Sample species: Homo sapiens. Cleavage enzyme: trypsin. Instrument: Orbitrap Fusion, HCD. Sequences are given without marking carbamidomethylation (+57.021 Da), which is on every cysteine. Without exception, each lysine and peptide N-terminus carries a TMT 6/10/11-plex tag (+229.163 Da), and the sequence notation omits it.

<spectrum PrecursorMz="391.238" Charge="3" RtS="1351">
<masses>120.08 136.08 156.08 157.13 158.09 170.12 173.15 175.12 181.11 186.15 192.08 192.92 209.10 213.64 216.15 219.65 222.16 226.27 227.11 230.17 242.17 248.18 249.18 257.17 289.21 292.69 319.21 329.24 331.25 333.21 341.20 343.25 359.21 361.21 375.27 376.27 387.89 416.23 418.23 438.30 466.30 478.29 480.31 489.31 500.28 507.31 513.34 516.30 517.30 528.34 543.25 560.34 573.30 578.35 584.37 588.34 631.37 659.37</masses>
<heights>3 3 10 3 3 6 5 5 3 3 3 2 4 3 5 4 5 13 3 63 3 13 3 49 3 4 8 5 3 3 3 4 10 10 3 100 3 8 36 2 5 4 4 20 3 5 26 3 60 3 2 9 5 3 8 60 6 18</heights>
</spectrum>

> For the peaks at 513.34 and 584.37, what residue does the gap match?
Here the gap is 71.03, a match for alanine (A) with its residue mass of 71.04.

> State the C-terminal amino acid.
K (lysine).

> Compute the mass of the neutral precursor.
It is 1170.692 Da, since (m/z − 1.00728) × 3 gives that value.

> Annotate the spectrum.
376.27: y1 | 513.34: y2 | 257.17: y2++ | 584.37: y3 | 292.69: y3++ | 361.21: b1 | 418.23: b2 | 517.30: b3 | 588.34: b4 | 659.37: b5 | 333.21: a1 | 489.31: a3 | 560.34: a4 | 631.37: a5 | 181.11: internal AH-CO | 209.10: internal AH | 230.17: tag ion

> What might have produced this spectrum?
MGVAAHK
ID confidence: 0.99

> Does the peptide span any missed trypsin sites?
Zero missed sites.

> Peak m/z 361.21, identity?
m/z 361.21: b1, the first residue (M), charge 1+.

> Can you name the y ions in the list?
y1, y2 and y3.